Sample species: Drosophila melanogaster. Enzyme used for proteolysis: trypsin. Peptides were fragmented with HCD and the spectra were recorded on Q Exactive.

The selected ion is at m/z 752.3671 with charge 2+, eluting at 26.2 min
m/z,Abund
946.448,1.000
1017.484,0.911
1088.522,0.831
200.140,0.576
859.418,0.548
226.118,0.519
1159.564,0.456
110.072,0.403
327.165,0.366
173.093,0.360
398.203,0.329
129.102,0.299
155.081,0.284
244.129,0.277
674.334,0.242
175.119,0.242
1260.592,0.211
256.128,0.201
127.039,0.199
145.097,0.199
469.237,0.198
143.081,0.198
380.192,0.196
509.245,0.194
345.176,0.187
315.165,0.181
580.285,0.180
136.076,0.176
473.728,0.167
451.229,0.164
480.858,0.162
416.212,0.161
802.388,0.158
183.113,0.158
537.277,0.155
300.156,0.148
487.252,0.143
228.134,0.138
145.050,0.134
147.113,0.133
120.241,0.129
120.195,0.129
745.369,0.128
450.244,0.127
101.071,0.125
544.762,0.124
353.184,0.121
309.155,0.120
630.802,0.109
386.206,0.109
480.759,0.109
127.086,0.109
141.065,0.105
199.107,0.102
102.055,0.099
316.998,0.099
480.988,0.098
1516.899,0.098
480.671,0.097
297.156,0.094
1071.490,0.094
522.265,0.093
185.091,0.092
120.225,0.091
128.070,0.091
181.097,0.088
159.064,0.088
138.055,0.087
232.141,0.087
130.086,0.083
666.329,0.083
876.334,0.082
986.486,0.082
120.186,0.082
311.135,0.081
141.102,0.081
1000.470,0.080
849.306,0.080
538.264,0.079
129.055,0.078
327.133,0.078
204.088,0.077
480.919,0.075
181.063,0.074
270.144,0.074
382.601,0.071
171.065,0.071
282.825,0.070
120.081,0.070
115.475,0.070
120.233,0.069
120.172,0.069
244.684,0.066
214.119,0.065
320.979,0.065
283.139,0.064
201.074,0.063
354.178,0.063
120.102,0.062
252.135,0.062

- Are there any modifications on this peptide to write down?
  Negative.

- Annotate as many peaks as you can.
  y(1) +R 175.119; y(2) +G 232.141; y(4) +FA 450.244; y(5) +S 537.277; y(6) +H 674.334; y(7) +A 745.369; y(8) +G 802.388; y(9) +G 859.418; y(10) +S 946.448; y(10)++ 473.728; y(11) +A 1017.484; y(11)++ 509.245; y(12) +A 1088.522; y(12)++ 544.762; y(13) +A 1159.564; y(13)++ 580.285; y(14) +T 1260.592; y(14)++ 630.802; y(15)++ +A 666.329; b(2) +AT 173.093; b(3) +A 244.129; b(4) +T 345.176; b(5) +A 416.212; b(6) +A 487.252; y(11)-NH3 1000.470; y(12)-NH3 1071.490; b(2)-H2O 155.081; b(3)-H2O 226.118; b(4)-H2O 327.165; b(5)-H2O 398.203; b(6)-H2O 469.237; a(2) 145.097; internal AA 143.081; internal AAA 214.119; internal ATAA 315.165; Imm-H 110.072; Imm-F 120.081

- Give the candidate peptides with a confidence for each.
  ATATAAASGGAHSFAGR - confident, 99%

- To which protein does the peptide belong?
  FI17537p1 (Dmel\CG4291, Q9VPU4), residues 97 to 113.

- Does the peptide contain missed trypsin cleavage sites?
  Count: 0.

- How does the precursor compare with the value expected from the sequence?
  Expected m/z 752.3686; deviation -2.0 ppm.

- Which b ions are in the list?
  b2, b3, b4, b5 and b6.